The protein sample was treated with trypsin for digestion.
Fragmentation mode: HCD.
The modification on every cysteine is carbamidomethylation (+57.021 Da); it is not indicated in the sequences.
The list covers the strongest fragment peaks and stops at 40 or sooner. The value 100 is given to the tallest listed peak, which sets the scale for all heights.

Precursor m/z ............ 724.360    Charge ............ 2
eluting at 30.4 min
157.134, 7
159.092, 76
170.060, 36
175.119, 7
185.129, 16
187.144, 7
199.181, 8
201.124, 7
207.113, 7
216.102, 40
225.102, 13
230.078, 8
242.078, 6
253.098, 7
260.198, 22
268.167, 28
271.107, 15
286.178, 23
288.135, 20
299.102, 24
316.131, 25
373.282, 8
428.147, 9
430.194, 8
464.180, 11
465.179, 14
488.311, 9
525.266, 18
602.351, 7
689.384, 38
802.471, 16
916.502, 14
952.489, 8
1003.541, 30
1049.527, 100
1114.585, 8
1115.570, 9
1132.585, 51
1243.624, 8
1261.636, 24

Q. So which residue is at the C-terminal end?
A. K = lysine.

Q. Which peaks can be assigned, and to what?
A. 159.092 Imm-W | 201.124 internal-LS | 230.078 internal-ND | 260.198 y2 | 288.135 a2 | 316.131 b2 | 373.282 y3 | 430.194 internal-LSND | 488.311 y4 | 602.351 y5 | 689.384 y6 | 802.471 y7 | 916.502 y8 | 1003.541 y9 | 1114.585 y10-H2O | 1115.570 y10-NH3 | 1132.585 y10 | 1243.624 y11-H2O | 1261.636 y11

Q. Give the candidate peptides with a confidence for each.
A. WEESNLSNDLLK
Estimated probability: 99%

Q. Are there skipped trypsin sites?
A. No missed sites.